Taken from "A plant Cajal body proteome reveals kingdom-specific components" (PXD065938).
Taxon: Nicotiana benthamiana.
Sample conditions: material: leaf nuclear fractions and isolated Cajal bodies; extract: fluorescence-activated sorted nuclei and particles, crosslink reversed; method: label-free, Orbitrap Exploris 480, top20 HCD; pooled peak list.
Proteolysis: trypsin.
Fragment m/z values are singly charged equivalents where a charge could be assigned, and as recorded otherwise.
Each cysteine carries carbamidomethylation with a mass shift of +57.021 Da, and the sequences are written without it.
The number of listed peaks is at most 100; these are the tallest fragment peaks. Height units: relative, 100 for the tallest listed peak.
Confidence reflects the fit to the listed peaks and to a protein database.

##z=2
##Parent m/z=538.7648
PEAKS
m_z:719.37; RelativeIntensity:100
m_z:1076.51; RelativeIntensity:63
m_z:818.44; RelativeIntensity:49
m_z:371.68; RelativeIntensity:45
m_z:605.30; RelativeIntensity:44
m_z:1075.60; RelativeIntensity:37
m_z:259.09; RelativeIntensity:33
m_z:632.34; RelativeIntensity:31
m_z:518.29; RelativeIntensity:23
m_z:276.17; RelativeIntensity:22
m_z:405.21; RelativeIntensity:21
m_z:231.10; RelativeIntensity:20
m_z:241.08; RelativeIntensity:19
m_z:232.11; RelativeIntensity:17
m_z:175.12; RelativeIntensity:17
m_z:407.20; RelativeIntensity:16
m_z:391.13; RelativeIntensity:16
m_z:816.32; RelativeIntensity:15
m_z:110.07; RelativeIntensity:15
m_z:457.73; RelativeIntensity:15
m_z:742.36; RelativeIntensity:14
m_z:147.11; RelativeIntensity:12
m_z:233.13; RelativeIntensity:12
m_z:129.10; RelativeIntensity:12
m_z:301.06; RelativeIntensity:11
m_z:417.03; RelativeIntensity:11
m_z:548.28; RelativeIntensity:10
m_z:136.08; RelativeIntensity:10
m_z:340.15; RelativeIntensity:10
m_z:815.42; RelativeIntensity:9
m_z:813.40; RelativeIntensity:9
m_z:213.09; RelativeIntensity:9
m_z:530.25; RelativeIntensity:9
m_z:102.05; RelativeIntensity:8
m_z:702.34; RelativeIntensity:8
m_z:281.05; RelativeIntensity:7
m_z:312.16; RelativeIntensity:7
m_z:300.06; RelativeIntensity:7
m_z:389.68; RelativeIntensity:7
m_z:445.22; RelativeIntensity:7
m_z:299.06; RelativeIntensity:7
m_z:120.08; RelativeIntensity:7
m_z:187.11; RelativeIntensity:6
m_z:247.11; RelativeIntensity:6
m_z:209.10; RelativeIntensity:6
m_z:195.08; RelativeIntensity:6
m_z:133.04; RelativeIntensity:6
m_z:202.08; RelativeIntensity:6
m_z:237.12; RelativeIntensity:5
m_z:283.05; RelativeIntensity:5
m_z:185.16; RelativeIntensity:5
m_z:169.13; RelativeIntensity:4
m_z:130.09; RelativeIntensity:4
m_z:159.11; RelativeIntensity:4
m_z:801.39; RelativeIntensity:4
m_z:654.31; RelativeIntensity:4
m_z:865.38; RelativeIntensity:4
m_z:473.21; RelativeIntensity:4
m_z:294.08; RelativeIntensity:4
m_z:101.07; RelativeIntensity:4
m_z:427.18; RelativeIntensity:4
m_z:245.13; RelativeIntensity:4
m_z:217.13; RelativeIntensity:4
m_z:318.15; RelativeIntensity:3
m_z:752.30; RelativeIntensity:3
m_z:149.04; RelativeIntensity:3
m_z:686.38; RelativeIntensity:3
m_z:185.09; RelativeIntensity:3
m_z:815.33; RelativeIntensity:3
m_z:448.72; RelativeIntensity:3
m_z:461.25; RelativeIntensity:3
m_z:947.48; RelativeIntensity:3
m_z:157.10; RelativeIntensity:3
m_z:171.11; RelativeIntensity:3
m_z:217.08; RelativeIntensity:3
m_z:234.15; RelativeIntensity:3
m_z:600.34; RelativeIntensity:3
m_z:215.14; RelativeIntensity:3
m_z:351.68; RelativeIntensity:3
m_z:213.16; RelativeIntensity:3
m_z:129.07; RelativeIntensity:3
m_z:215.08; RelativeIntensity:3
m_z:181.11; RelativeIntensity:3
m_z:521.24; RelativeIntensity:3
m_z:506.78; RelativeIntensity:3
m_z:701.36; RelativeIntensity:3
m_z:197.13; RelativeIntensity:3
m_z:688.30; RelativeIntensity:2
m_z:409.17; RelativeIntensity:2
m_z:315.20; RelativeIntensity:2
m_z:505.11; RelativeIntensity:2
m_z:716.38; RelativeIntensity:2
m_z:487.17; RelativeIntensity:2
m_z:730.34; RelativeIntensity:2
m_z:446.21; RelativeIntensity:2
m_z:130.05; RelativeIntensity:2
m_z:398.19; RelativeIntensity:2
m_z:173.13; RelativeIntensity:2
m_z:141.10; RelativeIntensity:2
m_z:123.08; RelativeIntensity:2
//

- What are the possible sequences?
  EEVSNLETR (99%)

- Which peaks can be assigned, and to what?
  175.12 -> y1+, 276.17 -> y2+, 405.21 -> y3+, 518.29 -> y4+, 632.34 -> y5+, 719.37 -> y6+, 818.44 -> y7+, 947.48 -> y8+, 259.09 -> b2+, 701.36 -> y6-H2O+, 702.34 -> y6-NH3+, 351.68 -> y6-NH3++, 241.08 -> b2-H2O+, 340.15 -> b3-H2O+, 427.18 -> b4-H2O+, 654.31 -> b6-H2O+, 102.05 -> a1+, 231.10 -> a2+, 530.25 -> precursor-NH3++

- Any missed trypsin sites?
  No missed sites.

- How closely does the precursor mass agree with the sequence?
  m/z (calc) = 538.7646; error = +0.4 ppm.

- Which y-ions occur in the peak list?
  y1, y2, y3, y4, y5, y6, y7 and y8.

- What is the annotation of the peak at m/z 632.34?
  m/z 632.34 is labelled y5+, which refers to the last 5 residues (NLETR), charge 1+.